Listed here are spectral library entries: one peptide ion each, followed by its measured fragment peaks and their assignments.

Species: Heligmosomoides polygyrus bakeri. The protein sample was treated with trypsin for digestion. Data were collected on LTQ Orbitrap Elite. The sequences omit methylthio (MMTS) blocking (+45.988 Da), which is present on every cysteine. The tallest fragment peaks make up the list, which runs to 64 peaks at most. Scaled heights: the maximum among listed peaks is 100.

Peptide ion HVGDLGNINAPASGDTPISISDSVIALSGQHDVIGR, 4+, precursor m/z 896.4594
141.099 5
169.097 9 int AP
183.147 8 int PI-CO
211.142 5 int PI
228.134 8 int NI
232.140 9 y(2)+
237.134 6 b(2)+
256.129 9 int PAS
345.223 6 y(3)+
347.168 5 b(7)++
352.198 7
361.136 5 int SGDT
403.712 17 b(8)++
428.178 15 int PASGD
452.221 8 b(9)-NH3++
460.734 16 b(9)++
487.741 8 b(10)-NH3++
496.252 53 b(10)++
511.216 7
522.265 9 b(5)+
529.226 13 int PASGDT
571.280 5
579.292 7 b(6)+
682.698 5
688.708 47 y(20)+++
693.332 43 b(7)+
722.391 10 y(21)+++
751.847 5 b(16)-NH3++
755.373 5
760.360 10 b(16)++
783.413 5
802.747 5
806.416 29 b(8)+
827.431 20 y(16)++
858.777 35
864.779 100 y(26)+++
881.461 13 y(8)+
883.973 14 y(17)++
888.421 25
891.951 6 precursor-H2O++++
920.459 30 b(9)+
927.491 42 y(18)++
963.502 9 a(10)+
968.492 21 y(9)+
974.472 8 b(10)-NH3+
984.031 12 y(19)++
991.496 89 b(10)+
1023.549 5 y(20)-H2O++
1032.558 100 y(20)++
1081.574 12 y(10)+
1083.082 25 y(21)++
1140.591 12 y(22)++
1152.612 19 y(11)+
1159.589 9 b(12)+
1169.105 26 y(23)++
1203.616 7 y(24)-H2O++
1212.619 26 y(24)++
1248.140 14 y(25)++
1265.698 11 y(12)+
1287.664 17 y(26)-H2O++
1296.666 77 y(26)++
1332.191 5 y(27)++
1519.718 9 b(16)+
1653.853 6 y(16)+
Conf.: very high, 99%

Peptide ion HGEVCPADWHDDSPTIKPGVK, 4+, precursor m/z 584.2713
110.070 71 imm(H)
122.008 16
129.101 59 y(1)-H2O+
130.083 23
147.112 32 y(1)+
155.081 10 int PG
159.089 32 imm(W)
195.087 23 b(2)+
221.091 8
242.172 6
254.149 16 int PGV
287.067 37
306.120 6 b(3)-H2O+
324.129 19 b(3)+
335.128 10 b(6)++
368.121 11 int HDD
370.677 6
382.245 24 y(4)-H2O+
386.131 15
395.200 6
400.255 93 y(4)+
420.269 27 y(8)++
423.199 48 b(4)+
431.897 30 y(12)+++
463.787 17 y(9)++
482.248 6
485.127 7
487.924 21
493.925 56 y(13)+++
528.351 38 y(5)+
549.881 11
556.213 7
566.271 15
572.199 74 b(5)+
578.812 26 y(11)++
579.769 100 precursor-H2O++++
588.300 32 y(16)+++
589.737 10 b(10)++
638.018 10
641.425 33
647.333 69
704.756 37 b(12)++
720.657 13
729.996 9 b(20)+++
734.274 6
735.999 6
739.282 35
742.482 20 y(7)+
748.272 100 b(13)++
788.897 7 y(14)-H2O++
797.900 25 y(14)++
825.308 8
833.426 14 y(15)++
838.321 45 b(15)-H2O++
847.321 33 b(15)++
855.312 53 b(8)+
872.936 8 y(16)-H2O++
881.944 48 y(16)++
889.869 7
894.858 9 b(16)-H2O++
903.864 13 b(16)++
956.439 20 y(17)++
1041.414 15
1156.623 7 y(11)+
Conf.: very high, 99%

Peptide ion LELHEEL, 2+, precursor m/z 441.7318
102.054 15 imm(E)
110.071 58 imm(H)
120.080 10
132.101 38 y(1)+
136.075 12
147.104 7
157.097 8
175.119 12
185.106 13
193.096 18
197.128 13
215.139 100 a(2)+
223.142 12
232.110 16
234.125 11
239.114 12
243.134 62 b(2)+
246.104 8
251.150 59 int LH
267.112 24
292.107 6
295.117 12
305.160 6
311.664 7 b(5)++
315.142 7
322.185 7
329.141 24
336.137 8
338.142 18
354.140 19
362.185 31 int ELH-H2O
372.179 7 y(3)-H2O+
376.185 10 b(6)++
380.193 82 int ELH
382.128 9
396.153 16 int HEE
416.257 22
424.167 6
432.734 6
435.274 21
445.193 6
463.205 17
465.283 7 a(4)+
473.189 9
481.242 10
491.202 25
493.278 15 b(4)+
509.236 70 y(4)-H2O+
527.247 54 y(4)+
537.229 6
548.357 33
594.325 7 a(5)+
610.285 6
620.269 15
622.321 32 b(5)+
638.279 37
640.330 59 y(5)+
647.425 26
662.392 11
723.369 6 a(6)+
734.450 41
751.363 61 b(6)+
769.374 71 y(6)+
831.510 19
Conf.: very high, 99%